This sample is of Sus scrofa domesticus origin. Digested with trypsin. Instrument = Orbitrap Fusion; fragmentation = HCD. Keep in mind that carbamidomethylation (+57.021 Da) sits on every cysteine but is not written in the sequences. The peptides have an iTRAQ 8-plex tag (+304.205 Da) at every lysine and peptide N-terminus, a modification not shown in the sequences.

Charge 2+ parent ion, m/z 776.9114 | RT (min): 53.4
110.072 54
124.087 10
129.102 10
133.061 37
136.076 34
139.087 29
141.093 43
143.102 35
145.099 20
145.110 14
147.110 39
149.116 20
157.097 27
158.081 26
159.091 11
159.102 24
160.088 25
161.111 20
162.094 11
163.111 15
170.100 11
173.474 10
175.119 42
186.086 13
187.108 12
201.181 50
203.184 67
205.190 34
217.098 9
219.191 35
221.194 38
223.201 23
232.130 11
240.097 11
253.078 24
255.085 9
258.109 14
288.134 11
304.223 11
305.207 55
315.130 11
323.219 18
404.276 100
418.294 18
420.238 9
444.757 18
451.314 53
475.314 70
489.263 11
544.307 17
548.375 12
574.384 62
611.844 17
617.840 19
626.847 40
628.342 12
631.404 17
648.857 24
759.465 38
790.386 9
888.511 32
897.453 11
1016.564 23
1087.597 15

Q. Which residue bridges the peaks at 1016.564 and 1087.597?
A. Spacing 71.033 -> alanine (A), residue mass 71.037.

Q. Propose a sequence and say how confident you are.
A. VAVGQEQAFSVN
P(correct): 99%
Next best: n/a

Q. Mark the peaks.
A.
y1	133.061
y2	232.130
b1	404.276
b2	475.314
b3	574.384
b4	631.404
b5	759.465
b6	888.511
b7	1016.564
b8	1087.597
internal GQE	315.130

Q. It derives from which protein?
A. Filamin C (FLNC, A0A8D0QL10), residues 1000 to 1011 (other genes whose proteins hold it: 10).

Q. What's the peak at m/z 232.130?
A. Ion: y2. m/z: 232.130. Corresponds to the last 2 residues (VN), charge 1+.

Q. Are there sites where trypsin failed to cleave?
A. Count: 0.

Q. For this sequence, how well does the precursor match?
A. Computed m/z 776.9173, giving -7.5 ppm error.